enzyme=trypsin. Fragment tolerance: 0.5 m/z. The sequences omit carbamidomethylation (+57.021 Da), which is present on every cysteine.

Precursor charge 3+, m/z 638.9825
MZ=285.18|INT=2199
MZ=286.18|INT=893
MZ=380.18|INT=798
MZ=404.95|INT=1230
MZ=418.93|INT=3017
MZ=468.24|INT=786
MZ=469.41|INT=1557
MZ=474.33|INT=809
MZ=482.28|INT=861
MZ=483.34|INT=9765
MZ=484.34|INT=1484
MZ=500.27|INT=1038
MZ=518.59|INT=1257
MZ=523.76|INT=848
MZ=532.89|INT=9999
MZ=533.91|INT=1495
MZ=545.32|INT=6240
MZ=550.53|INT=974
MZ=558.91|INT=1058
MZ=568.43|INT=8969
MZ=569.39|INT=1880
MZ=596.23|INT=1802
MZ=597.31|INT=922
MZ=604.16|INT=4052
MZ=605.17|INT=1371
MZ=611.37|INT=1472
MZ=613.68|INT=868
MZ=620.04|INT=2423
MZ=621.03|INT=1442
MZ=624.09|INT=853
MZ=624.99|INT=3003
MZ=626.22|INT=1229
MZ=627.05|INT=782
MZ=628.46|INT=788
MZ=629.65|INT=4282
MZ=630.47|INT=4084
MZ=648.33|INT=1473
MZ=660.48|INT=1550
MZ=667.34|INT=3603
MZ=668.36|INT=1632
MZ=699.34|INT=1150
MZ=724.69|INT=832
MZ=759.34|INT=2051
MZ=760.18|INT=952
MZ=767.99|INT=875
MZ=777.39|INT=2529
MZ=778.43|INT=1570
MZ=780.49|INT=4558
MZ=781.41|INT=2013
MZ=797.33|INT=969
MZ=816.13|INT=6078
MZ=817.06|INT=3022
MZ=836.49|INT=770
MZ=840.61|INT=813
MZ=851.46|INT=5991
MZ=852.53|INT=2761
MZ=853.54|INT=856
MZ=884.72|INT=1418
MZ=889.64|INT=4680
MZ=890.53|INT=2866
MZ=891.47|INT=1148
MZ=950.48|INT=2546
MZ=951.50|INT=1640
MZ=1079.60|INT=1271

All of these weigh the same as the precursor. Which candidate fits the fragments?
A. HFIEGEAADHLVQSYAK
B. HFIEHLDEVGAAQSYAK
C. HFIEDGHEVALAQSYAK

C, that is, HFIEDGHEVALAQSYAK.

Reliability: 0.99
Annotation:
  285.18 b2
  380.18 b3-H2O
  418.93 b7²⁺
  468.24 y4
  474.33 b8-H2O²⁺
  483.34 b8²⁺
  523.76 b9-H2O²⁺
  532.89 b9²⁺
  568.43 b10²⁺
  596.23 y5
  597.31 y5+i
  624.99 b11²⁺
  628.46 y12-H2O²⁺
  660.48 b12²⁺
  667.34 y6
  668.36 y6+i
  699.34 b6
  724.69 b13²⁺
  767.99 b14²⁺
  780.49 y7
  781.41 y7+i
  816.13 y15²⁺
  836.49 b7
  840.61 b15-H2O²⁺
  851.46 y8
  852.53 y8+i
  889.64 y16²⁺
  950.48 y9
  951.50 y9+i
  1079.60 y10